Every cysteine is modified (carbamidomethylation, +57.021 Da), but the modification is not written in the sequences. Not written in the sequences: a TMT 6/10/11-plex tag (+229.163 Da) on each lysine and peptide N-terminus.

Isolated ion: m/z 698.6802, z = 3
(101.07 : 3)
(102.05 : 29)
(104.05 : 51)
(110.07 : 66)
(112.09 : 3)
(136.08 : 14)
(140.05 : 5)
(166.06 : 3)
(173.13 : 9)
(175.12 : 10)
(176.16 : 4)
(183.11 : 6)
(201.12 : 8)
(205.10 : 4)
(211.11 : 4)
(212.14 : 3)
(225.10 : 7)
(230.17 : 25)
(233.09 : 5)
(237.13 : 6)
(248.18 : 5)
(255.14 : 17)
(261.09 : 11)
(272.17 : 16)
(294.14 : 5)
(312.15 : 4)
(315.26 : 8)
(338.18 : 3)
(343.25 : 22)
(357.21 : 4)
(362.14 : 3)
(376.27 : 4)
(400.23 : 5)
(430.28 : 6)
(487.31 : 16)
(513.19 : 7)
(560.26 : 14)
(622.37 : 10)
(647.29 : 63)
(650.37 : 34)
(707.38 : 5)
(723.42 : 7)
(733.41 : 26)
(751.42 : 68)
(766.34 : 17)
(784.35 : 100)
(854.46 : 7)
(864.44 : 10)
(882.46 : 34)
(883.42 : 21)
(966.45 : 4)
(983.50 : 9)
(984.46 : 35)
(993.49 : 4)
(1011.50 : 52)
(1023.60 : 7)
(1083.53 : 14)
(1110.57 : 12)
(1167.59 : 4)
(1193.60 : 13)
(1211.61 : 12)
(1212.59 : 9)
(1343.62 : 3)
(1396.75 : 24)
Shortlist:
* LSGYTMEVTVHSCQPR (99%)
Theoretical neutral mass: 2093.0237 Da
Mass error: -2.3 ppm
Annotation: [(175.12, "y1"), (272.17, "y2"), (400.23, "y3"), (560.26, "y4"), (647.29, "y5"), (784.35, "y6"), (883.42, "y7"), (984.46, "y8"), (1083.53, "y9"), (1343.62, "y11"), (343.25, "b1"), (430.28, "b2"), (487.31, "b3"), (650.37, "b4"), (751.42, "b5"), (882.46, "b6"), (1011.50, "b7"), (1110.57, "b8"), (1211.61, "b9"), (255.14, "y2-NH3"), (766.34, "y6-H2O"), (966.45, "y8-H2O"), (733.41, "b5-H2O"), (864.44, "b6-H2O"), (993.49, "b7-H2O"), (1193.60, "b9-H2O"), (315.26, "a1"), (622.37, "a4"), (723.42, "a5"), (854.46, "a6"), (983.50, "a7"), (173.13, "VT-CO internal"), (183.11, "VT-H2O internal"), (201.12, "VT internal"), (205.10, "TM-CO internal"), (225.10, "HS internal"), (233.09, "TM internal"), (237.13, "VH internal"), (261.09, "ME internal"), (338.18, "TVH internal"), (362.14, "TME internal"), (513.19, "HSCQ internal"), (101.07, "immonium Q"), (102.05, "immonium E"), (104.05, "immonium M"), (110.07, "immonium H"), (112.09, "immonium R-NH3"), (136.08, "immonium Y"), (230.17, "whole tag")]

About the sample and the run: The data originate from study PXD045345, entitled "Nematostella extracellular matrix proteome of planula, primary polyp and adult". This sample is of Nematostella vectensis origin. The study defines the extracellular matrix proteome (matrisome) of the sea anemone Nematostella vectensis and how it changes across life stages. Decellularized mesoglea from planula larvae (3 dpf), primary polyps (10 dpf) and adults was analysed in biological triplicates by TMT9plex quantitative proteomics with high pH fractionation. Conditions of this sample: material: decellularized mesoglea (extracellular matrix). For digestion, trypsin was used. Spectrometer: Q Exactive.